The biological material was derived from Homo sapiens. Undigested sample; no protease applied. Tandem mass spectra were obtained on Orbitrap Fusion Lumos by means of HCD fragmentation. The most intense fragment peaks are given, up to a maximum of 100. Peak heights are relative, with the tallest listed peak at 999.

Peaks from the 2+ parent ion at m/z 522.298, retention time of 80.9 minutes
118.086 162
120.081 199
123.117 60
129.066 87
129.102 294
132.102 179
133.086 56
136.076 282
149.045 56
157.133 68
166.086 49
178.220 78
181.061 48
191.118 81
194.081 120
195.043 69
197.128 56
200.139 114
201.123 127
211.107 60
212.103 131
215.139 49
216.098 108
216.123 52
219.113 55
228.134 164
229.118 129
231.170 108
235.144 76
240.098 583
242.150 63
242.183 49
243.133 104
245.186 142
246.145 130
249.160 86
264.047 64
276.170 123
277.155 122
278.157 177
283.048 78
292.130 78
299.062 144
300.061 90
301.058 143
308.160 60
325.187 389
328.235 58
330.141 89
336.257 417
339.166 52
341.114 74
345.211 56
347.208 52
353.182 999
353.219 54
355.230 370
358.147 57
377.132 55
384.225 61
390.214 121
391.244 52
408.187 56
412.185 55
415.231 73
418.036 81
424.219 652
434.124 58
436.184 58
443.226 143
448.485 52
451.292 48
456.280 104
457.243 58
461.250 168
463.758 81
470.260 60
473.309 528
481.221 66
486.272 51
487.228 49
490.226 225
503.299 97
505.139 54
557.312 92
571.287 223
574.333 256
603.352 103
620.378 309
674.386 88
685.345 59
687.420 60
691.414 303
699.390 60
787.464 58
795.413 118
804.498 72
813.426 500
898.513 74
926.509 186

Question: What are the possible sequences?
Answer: [Gln->pyro-Glu]-QQIAFKNLV
Chance of being right: 99%
Other candidates: none

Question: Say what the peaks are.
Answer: y1 at 118.086 | imm F at 120.081 | internal AF-CO at 191.118 | internal NL-CO at 200.139 | a2 at 212.103 | internal AF at 219.113 | internal NL at 228.134 | y2 at 231.170 | b2 at 240.098 | internal QI at 242.150 | internal FK at 276.170 | a3 at 325.187 | y3 at 345.211 | internal AFK at 347.208 | b3 at 353.182 | internal FKN at 390.214 | b4 at 424.219 | y4-NH3 at 456.280 | internal AFKN at 461.250 | b8^2 at 463.758 | y4 at 473.309 | internal FKNL at 503.299 | b5 at 571.287 | y5-NH3 at 603.352 | y5 at 620.378 | y6-NH3 at 674.386 | y6 at 691.414 | y7-NH3 at 787.464 | b7-H2O at 795.413 | y7 at 804.498 | b7 at 813.426 | a8 at 898.513 | b8 at 926.509

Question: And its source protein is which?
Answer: Transcription factor Dp family member 3 (TFDP3, Q5H9I0), residues 224 to 232; it is shared, with other genes numbering 2.

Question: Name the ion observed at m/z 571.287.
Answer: That peak, m/z 571.287, is b5: the first 5 residues (QQIAF), charge 1+.

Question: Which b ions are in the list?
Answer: b2, b3, b4, b5, b7 and b8.